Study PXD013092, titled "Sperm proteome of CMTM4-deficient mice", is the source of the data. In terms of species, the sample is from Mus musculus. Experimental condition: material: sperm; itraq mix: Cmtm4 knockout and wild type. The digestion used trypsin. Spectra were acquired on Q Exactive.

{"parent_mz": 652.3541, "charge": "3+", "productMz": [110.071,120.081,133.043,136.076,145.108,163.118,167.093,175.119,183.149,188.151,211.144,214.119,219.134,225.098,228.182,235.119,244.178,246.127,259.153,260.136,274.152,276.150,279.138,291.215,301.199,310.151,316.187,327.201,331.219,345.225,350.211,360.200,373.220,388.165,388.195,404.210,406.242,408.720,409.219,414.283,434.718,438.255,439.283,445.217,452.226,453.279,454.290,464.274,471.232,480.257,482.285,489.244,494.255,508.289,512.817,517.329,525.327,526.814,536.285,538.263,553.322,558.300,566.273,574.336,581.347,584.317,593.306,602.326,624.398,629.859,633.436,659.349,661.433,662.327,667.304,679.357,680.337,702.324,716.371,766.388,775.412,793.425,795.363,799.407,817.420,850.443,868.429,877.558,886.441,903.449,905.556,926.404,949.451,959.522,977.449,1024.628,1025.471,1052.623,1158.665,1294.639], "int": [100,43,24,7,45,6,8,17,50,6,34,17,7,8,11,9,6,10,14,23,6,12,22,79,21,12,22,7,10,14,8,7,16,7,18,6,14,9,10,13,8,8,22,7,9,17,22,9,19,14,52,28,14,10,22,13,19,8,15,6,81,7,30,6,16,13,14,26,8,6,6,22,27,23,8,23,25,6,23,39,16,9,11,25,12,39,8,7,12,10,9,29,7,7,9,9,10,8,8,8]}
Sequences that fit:
1. [+144.1021]-MIK[+144.1021]PFFHSLC[+57.0215]DK[+144.1021] 90%
Mods: an iTRAQ 4-plex tag on the N-terminus, an iTRAQ 4-plex tag on K3, carbamidomethylation on C10 and an iTRAQ 4-plex tag on K12
Chemical formula: C82[13C]9H143N20[15N]3O20S2
Monoisotopic mass: 1954.0534 Da
Error: -6.6 ppm
Bond coverage: 9 of 11
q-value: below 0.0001
Protein match: Thioredoxin (Txn, P10639)
Organism: Mus musculus
Precursor neutral mass: 1954.040 Da
Residues whose order the peaks leave open: I2-K3, P4-F5
Annotation: imm(H) = 110.07, imm(F) = 120.08, imm(C(cam)) = 133.04, cleaved tag = 145.11, b1 = 276.15, y1 = 291.22, b3 2+ = 331.22, y2 = 406.24, y6 2+ = 452.23, b5 2+ = 453.28, int K[+144.1021]PF = 517.33, b6 2+ = 526.81, y3 = 566.27, b8-H2O 2+ = 629.86, a3 = 633.44, b3 = 661.43, y4-NH3 = 662.33, y4 = 679.36, y5 = 766.39, b10 2+ = 775.41, a5 = 877.56, y6 = 903.45, b5 = 905.56, a6 = 1024.63, b6 = 1052.62, y9 = 1294.64